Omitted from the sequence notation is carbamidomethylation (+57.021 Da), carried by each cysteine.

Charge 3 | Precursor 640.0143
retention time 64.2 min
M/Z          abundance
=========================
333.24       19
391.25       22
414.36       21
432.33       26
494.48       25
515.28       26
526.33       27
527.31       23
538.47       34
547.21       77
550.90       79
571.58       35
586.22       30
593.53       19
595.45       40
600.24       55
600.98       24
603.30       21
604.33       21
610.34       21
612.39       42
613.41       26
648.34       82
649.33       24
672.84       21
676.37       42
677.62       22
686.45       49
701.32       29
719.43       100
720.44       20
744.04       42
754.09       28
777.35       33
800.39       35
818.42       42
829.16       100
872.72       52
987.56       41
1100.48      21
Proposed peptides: {"DFKDGITPILVATDVASR": "99%"}
Calculated mass: 1917.0207 Da | Error: +0.2 ppm | Matched intensity: 69% | Protein match: RNA helicase (DED1, V5BCZ2) | Residues: 254-271 | Neutral mass: 1917.021 Da | Order not shown by the fragments: D1-K3, D4-I6, P8-I9
Annotation: 333.24 is y3, 391.25 is b3, 414.36 is y4-H2O, 432.33 is y4, 494.48 is b9 2+, 547.21 is y5, 550.90 is b10 2+, 571.58 is y11 2+, 600.24 is b11 2+, 648.34 is y6, 649.33 is y6 isotope, 676.37 is b6, 686.45 is b13 2+, 701.32 is y7-H2O, 719.43 is y7, 720.44 is y7 isotope, 744.04 is b14 2+, 777.35 is b7, 818.42 is y8, 829.16 is b16 2+, 872.72 is b17 2+, 987.56 is b9, 1100.48 is b10

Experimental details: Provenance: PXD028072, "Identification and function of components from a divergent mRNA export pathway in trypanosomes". In terms of species, the sample is from Trypanosoma cruzi Dm28c. Conditions of this sample: strain: Dm28c; treatment: pull-down bait TcSub2. The proteins had been digested by trypsin. Acquisition was done on LTQ Orbitrap XL ETD. Fragment tolerance: 0.5 m/z.